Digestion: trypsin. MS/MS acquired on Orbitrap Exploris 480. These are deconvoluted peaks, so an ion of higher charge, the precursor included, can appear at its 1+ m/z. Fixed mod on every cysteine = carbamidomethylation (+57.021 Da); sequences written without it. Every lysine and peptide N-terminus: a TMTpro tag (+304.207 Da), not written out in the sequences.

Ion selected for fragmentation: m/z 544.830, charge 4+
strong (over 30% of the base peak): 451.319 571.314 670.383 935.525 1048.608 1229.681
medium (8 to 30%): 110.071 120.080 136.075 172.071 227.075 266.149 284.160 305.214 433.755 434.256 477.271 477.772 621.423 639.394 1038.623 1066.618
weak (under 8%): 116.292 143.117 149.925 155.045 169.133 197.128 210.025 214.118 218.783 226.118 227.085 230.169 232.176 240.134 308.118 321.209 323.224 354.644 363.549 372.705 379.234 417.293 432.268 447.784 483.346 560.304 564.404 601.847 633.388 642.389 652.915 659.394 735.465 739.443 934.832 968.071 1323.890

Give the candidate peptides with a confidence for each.
1. EHVPVSIYLVNGIK (prob. 0.99)

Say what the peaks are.
immonium H (110.071) | immonium Y (136.075) | int. VP-28 (169.133) | int. NG (172.071) | int. VP (197.128) | int. VN (214.118) | int. PVS-18 (266.149) | int. PVS (284.160) | intact tag (305.214) | b5(2+) (433.755) | b1 (434.256) | y1 (451.319) | b6(2+) (477.271) | int. PVSIY (560.304) | y2 (564.404) | b2 (571.314) | y3 (621.423) | a3 (642.389) | b3 (670.383) | y4 (735.465) | b6-18 (935.525) | a7 (1038.623) | b7-18 (1048.608) | b7 (1066.618) | b8 (1229.681)

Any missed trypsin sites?
The peptide contains none.

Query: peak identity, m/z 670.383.
m/z 670.383 represents b3, namely the first 3 residues (EHV), charge 1+.